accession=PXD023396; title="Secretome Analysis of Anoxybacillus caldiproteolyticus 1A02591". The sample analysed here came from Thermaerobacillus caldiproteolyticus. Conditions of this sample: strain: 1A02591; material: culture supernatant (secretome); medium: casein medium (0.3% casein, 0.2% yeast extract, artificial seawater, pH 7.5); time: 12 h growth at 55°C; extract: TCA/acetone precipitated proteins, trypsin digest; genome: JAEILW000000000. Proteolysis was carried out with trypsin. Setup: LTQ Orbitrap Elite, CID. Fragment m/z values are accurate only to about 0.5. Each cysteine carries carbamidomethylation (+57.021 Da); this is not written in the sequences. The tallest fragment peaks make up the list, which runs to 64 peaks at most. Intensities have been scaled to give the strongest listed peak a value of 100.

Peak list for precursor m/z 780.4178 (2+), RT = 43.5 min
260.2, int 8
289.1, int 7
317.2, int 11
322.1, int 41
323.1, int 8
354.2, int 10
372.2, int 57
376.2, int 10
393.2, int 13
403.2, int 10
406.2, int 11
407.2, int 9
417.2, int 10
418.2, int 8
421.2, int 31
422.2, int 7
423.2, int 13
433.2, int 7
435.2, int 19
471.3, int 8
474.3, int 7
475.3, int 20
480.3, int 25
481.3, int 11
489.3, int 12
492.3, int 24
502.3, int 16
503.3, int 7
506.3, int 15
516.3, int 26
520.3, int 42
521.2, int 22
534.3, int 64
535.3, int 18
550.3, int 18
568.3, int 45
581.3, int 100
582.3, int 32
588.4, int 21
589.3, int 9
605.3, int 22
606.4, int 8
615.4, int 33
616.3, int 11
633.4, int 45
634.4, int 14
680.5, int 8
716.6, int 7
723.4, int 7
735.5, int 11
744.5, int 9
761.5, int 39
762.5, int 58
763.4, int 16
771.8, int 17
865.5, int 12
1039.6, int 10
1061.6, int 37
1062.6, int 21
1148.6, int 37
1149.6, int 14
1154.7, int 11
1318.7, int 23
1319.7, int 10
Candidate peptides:
* KIGISPVAASDDGTTK, probability 0.99
Chemical formula: C66H114N18O25
Calculated monoisotopic mass: 1558.8203 Da
Mass error: +0.5 ppm
Share of listed intensity explained: 24%
Bond coverage: 8 of 15
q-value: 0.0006
Source protein: Uroporphyrinogen-III synthase (HNR31_002728, A0A7W0C0U9)
Location: 105-120
Taxon: Thermaerobacillus caldiproteolyticus
Peak annotations:
y4+: 406.2
y7+ +SDD: 723.4
y9+ +AA: 865.5
y9++: 433.2
y11+ +PV: 1061.6
y12+ +S: 1148.6
y14+ +GI: 1318.7
y15++ +I: 716.6
b11+: 1039.6
b11++: 520.3
b12+ +D: 1154.7
a5+: 471.3
a6+: 568.3
prec-H2O++: 771.8
y11+ 13C: 1062.6
y12+ 13C: 1149.6
y14+ 13C: 1319.7